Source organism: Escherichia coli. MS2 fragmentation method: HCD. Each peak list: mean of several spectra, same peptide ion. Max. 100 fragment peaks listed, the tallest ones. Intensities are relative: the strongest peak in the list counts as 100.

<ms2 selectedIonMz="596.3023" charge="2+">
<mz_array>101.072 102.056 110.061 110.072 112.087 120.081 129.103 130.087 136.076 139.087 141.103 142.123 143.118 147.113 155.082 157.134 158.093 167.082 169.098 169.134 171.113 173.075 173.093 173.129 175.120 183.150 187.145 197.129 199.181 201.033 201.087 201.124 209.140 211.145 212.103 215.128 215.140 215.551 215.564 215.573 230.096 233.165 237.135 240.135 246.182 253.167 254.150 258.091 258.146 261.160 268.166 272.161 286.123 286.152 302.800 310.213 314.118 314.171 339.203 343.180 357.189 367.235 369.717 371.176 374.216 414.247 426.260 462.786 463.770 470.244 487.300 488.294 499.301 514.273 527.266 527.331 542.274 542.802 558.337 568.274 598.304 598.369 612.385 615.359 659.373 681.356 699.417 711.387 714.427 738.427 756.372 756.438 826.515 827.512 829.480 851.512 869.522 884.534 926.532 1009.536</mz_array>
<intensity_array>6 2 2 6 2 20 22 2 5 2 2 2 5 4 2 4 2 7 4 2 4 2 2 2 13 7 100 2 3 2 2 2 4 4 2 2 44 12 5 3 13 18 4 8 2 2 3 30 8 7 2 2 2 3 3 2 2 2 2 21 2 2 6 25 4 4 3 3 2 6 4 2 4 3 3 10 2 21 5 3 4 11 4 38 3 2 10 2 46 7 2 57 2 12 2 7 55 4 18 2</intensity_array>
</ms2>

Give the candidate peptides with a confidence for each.
M(ox)C(cam)GIVGAIAQR
Confidence: 99%
Alternatives: nothing close

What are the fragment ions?
y7 (714.427), y6 (615.359), y1 (175.120), y8 (827.512), imm Q (101.072), y5 (558.337), y9 (884.534), y3 (374.216), y4 (487.300), y2-NH3 (286.152), y10-NH3++ (514.273), y3-NH3 (357.189), y1-NH3 (158.093), imm R-NH3 (112.087)

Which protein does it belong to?
Glutamine--fructose-6-phosphate aminotransferase [isomerizing] (glmS, P17169), residues 1 to 11.

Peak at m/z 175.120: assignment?
The peak at m/z 175.120 comes from y1, that is, the last residue (R), charge 1+.